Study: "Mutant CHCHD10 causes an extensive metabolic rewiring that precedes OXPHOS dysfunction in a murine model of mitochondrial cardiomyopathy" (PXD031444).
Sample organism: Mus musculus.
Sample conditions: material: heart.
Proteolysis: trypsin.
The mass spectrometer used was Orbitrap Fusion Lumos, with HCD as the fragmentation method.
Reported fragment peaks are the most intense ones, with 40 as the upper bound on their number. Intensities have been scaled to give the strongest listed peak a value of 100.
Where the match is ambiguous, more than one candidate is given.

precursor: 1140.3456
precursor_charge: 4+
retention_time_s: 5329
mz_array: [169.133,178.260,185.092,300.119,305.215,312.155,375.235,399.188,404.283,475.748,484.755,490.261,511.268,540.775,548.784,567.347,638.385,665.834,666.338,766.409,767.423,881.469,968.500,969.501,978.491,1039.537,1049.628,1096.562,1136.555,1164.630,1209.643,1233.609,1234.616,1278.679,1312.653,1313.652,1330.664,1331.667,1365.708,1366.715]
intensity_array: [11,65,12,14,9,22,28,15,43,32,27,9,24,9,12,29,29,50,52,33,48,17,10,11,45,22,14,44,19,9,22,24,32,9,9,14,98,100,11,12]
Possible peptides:
  (tmtpro)-VYAENSAGLSSPSDPSK(tmtpro)FTLAVSPVDPPGTPDYIDVTR, probability 0.90
PTMs: a TMTpro tag on the N-terminus and a TMTpro tag on K17
Precursor mass error: +2.7 ppm
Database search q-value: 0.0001
Source protein: Titin (Ttn, A2ASS6)
Position in protein: 29620-29657
Organism: Mus musculus
Fragment annotation:
SP internal: 185.092
PSD internal: 300.119
intact tag: 305.215
PVD internal: 312.155
y3: 375.235
SPVD internal: 399.188
b1: 404.283
y4: 490.261
b2: 567.347
b3: 638.385
y12++: 665.834
y12++ isotope: 666.338
y6: 766.409
b4: 767.423
b5: 881.469
b6: 968.500
b6 isotope: 969.501
y8: 978.491
b7: 1039.537
b8: 1096.562
y10: 1136.555
b9: 1209.643
y11: 1233.609
y11 isotope: 1234.616
y12-H2O: 1312.653
y12-H2O isotope: 1313.652
y12: 1330.664
y12 isotope: 1331.667
b11-H2O: 1365.708
b11-H2O isotope: 1366.715